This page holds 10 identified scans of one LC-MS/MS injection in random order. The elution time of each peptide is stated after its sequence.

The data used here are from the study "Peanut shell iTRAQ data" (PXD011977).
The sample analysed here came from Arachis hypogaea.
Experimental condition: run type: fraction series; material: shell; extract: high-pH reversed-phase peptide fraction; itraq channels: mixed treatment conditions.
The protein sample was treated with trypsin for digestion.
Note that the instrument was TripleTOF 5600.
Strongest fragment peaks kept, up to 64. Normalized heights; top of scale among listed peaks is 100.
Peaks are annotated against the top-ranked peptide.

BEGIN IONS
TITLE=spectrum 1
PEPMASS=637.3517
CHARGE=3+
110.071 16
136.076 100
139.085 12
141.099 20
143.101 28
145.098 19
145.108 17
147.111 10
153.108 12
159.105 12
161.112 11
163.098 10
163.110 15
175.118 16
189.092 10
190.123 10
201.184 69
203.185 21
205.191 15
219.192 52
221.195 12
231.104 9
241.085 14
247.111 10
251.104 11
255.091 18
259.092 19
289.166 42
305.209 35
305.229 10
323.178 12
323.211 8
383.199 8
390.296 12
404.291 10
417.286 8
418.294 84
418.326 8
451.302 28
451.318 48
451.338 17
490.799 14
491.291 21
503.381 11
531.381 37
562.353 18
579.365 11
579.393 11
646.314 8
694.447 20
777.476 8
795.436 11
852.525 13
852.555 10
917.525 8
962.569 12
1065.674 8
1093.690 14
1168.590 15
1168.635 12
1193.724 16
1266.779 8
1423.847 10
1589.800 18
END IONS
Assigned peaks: {"y1": 451.318, "y2": 579.365, "b1": 418.294, "b2": 531.381, "b3": 694.447, "b7": 1168.590, "y2-NH3": 562.353, "b4-H2O": 777.476, "a1": 390.296, "a2": 503.381, "immonium Y": 136.076, "cleaved tag": 305.209}
Assignment: [+304.2054]-LIYTEEDYQK[+304.2054] - 0.99
Retention time: 19.0 min

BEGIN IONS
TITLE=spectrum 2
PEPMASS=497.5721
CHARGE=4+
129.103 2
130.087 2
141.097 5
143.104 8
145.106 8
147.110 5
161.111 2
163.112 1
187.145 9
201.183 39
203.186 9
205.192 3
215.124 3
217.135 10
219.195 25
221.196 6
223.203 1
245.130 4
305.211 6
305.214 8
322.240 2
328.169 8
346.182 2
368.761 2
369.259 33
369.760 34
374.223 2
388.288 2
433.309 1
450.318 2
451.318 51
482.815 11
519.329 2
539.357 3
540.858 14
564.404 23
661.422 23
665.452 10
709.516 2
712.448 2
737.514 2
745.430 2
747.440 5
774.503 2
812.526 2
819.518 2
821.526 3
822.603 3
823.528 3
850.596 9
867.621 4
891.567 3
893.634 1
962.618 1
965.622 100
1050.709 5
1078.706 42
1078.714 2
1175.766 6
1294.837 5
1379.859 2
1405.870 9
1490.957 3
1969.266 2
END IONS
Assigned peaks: {"y1": 451.318, "y2": 564.404, "y3": 665.452, "y4": 812.526, "b1": 737.514, "b1++": 369.259, "b2": 850.596, "b3": 965.622, "b4": 1078.706, "b5": 1175.766, "b7++": 712.448, "y1-H2O": 433.309, "y5-H2O": 891.567, "b7-H2O": 1405.870, "a1": 709.516, "a2": 822.603, "a4": 1050.709, "internal PF-CO": 217.135, "internal PF": 245.130, "cleaved tag": 305.214}
Assignment: [+304.2054]-K[+304.2054]LDLPFTLK[+304.2054] - 0.99
Retention time: 28.8 min

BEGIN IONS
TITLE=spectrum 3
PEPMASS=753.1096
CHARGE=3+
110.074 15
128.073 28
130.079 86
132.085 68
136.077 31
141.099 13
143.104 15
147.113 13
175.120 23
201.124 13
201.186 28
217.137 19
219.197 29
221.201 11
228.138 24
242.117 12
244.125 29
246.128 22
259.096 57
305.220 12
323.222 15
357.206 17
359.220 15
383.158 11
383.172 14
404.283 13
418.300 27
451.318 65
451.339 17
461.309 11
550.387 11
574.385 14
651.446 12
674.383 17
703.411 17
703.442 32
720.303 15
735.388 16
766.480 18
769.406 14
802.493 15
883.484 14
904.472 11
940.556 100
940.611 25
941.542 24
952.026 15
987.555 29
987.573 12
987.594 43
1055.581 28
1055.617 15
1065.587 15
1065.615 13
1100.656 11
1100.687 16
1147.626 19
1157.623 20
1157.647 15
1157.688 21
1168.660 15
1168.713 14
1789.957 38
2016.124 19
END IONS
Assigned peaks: {"y1": 451.318, "y2": 550.387, "y3": 651.446, "y7": 1157.647, "b1": 418.300, "b3": 574.385, "b4": 703.442, "b5": 802.493, "b7": 987.573, "b8": 1100.656, "y13-NH3++": 883.484, "b14-NH3": 1789.957}
Assignment: [+304.2054]-LGVEVQGLPFFDTVK[+304.2054] - 0.99
Retention time: 52.0 min

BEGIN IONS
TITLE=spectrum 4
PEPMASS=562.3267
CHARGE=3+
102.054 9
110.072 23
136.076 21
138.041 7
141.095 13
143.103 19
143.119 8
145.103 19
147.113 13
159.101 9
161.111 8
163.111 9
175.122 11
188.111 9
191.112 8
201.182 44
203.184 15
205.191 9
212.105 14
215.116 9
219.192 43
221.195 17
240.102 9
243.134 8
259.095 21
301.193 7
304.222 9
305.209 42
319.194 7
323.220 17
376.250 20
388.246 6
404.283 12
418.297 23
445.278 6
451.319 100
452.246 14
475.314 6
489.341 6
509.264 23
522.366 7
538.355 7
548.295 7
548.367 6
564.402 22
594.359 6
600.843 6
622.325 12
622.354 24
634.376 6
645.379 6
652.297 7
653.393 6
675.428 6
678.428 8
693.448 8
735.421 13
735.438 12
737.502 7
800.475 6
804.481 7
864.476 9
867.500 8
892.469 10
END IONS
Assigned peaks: {"y1": 451.319, "y2": 564.402, "y3": 693.448, "b1": 452.246, "b2": 509.264, "b3": 622.354, "b4": 735.438, "b5": 864.476, "y3-H2O": 675.428, "y4-NH3": 804.481, "a3": 594.359, "immonium E": 102.054}
Assignment: [+304.2054]-M[+15.9949]GIIEQELK[+304.2054] - 0.90
Retention time: 19.2 min

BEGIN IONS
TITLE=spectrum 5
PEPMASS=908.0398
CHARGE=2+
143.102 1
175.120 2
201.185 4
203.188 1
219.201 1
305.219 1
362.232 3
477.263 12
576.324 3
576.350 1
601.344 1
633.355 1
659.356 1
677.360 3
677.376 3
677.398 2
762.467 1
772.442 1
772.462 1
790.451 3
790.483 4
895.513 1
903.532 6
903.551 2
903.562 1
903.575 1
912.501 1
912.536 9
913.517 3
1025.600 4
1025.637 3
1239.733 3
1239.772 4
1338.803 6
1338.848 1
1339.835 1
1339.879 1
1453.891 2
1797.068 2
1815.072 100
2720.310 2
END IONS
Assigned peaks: {"y1": 175.120, "y5": 601.344, "y8": 912.536, "y9": 1025.600, "y11": 1239.733, "y12": 1338.803, "b1": 362.232, "b2": 477.263, "b3": 576.324, "b4": 677.376, "b5": 790.451, "b6": 903.551, "y8-NH3": 895.513, "b4-H2O": 659.356, "b5-H2O": 772.442, "a5": 762.467}
Assignment: [+304.2054]-GDVTILPTLVVNNR - 0.99
Retention time: 32.2 min

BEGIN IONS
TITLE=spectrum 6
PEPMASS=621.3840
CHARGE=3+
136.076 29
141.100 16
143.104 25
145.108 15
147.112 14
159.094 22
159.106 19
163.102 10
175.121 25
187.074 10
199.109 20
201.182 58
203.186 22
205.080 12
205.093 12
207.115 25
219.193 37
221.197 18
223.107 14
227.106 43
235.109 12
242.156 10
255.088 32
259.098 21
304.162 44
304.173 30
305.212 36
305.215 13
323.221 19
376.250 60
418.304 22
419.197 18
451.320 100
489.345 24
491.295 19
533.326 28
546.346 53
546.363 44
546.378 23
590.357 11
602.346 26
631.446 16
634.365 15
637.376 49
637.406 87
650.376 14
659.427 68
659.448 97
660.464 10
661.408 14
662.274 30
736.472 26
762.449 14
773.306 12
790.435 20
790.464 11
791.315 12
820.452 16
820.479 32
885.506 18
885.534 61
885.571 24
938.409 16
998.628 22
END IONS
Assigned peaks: {"y1": 451.320, "y2": 637.406, "y3": 736.472, "y7++": 602.346, "b1": 376.250, "b2": 489.345, "b3": 546.363, "b4": 659.448, "b6": 885.534, "b7": 998.628, "y8-NH3++": 650.376, "a4": 631.446, "immonium W": 159.094, "cleaved tag": 305.215}
Assignment: [+304.2054]-ALGLPEIQVWK[+304.2054] - 0.99
Retention time: 40.8 min

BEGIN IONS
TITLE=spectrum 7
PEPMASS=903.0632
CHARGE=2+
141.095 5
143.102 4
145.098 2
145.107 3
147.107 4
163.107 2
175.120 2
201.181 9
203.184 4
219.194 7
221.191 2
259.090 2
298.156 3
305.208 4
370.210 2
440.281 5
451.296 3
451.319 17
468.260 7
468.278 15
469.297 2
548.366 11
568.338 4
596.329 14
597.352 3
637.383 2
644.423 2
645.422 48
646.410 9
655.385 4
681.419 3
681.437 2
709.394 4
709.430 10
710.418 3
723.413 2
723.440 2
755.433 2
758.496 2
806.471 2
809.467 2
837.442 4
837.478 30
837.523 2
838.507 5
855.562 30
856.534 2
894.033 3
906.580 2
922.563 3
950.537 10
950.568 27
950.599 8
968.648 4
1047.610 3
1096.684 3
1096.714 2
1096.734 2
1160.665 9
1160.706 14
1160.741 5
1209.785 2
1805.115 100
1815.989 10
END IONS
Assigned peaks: {"y1": 451.319, "y2": 548.366, "y3": 645.422, "y4": 758.496, "y5": 855.562, "y6": 968.648, "y7": 1096.714, "y8": 1209.785, "b1": 468.278, "b2": 596.329, "b3": 709.430, "b4": 837.478, "b5": 950.568, "b6": 1047.610, "b7": 1160.706, "a1": 440.281, "a2": 568.338, "a3": 681.419, "a5": 922.563, "p": 1805.115, "internal QIQ": 370.210}
Assignment: [+304.2054]-YQIQIPLPPK[+304.2054] - 0.99
Retention time: 29.3 min

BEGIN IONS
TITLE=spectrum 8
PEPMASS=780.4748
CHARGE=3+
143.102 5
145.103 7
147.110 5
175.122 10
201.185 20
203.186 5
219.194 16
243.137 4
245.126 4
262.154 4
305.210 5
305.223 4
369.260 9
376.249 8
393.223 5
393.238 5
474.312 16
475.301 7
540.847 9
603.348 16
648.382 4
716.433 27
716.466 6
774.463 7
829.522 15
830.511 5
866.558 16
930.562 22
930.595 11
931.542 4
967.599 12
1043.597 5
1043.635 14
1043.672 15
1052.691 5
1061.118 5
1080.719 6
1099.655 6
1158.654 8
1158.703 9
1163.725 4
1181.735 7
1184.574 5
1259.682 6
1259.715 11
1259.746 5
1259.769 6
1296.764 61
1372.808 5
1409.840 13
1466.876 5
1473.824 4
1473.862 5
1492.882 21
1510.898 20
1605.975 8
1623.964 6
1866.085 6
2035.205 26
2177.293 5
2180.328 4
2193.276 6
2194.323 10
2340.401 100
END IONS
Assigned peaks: {"y1": 175.122, "y2": 262.154, "y4": 474.312, "y5": 603.348, "y6": 716.433, "y7": 829.522, "y8": 930.562, "y9": 1043.635, "y10": 1158.654, "y11": 1259.715, "y12": 1372.808, "y13": 1473.862, "b1++": 369.260, "b2": 866.558, "b3": 967.599, "b4++": 540.847, "b5": 1181.735, "b6": 1296.764, "b7": 1409.840, "b8": 1510.898, "b9": 1623.964, "b11": 1866.085, "y2-NH3": 245.126, "b3-H2O++": 475.301, "b5-H2O": 1163.725, "b8-H2O": 1492.882, "b9-H2O": 1605.975, "p-H2O+++": 774.463}
Assignment: [+304.2054]-K[+304.2054]ETLTDLTIIEVLSR - 0.99
Retention time: 48.2 min

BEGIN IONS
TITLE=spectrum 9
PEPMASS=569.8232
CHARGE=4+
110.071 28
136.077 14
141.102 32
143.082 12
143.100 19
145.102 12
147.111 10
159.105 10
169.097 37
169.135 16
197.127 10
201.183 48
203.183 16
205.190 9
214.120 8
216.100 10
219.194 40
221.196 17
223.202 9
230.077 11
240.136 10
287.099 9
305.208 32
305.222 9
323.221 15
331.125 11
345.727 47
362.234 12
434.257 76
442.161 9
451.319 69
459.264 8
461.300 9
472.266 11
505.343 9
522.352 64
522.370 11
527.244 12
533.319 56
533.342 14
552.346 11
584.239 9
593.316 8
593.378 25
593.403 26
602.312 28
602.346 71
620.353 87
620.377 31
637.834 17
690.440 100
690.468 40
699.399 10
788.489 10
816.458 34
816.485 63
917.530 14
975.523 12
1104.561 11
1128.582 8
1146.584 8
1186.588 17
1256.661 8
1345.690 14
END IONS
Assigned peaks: {"y1": 451.319, "y2": 522.352, "y3": 593.403, "y4": 690.440, "y4++": 345.727, "b1": 434.257, "b2": 533.319, "b3": 620.353, "b5": 816.485, "b6": 917.530, "b8": 1146.584, "b11": 1345.690, "b3-H2O": 602.346, "b4-H2O": 699.399, "b8-H2O": 1128.582, "b9-NH3": 1186.588, "b10-H2O": 1256.661, "internal PA-CO": 141.102, "internal AA": 143.082, "internal PA": 169.097, "internal PV-CO": 169.135, "internal PV": 197.127, "internal AAA": 214.120, "internal TN": 216.100, "internal ND": 230.077, "internal PAA": 240.136, "internal NDG": 287.099, "internal TND": 331.125, "internal PVTND": 527.244}
Assignment: [+304.2054]-EVSPVTNDGAAAAVPAAK[+304.2054] - 0.99
Retention time: 12.1 min

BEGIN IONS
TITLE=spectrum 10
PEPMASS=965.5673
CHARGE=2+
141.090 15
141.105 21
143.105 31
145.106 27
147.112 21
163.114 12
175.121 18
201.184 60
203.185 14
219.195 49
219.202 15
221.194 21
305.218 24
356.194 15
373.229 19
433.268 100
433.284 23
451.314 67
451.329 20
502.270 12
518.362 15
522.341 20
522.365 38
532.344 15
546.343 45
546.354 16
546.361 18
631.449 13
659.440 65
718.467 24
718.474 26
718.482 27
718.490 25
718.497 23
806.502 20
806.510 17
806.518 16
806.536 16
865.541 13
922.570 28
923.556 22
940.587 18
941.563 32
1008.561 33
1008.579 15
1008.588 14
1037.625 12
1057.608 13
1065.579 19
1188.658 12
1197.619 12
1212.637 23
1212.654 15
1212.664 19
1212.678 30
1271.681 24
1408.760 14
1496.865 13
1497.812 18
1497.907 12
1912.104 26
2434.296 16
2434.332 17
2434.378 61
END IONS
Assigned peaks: {"y1": 451.314, "y2": 522.365, "y4": 718.474, "y5": 865.541, "y6": 922.570, "y9": 1271.681, "b1": 433.268, "b2": 546.354, "b3": 659.440, "b4": 806.510, "b6": 1008.561, "b7": 1065.579, "b8": 1212.654, "b10": 1408.760, "a2": 518.362, "a3": 631.449}
Assignment: [+304.2054]-QLLFSDGFPVAK[+304.2054] - 0.99
Retention time: 34.5 min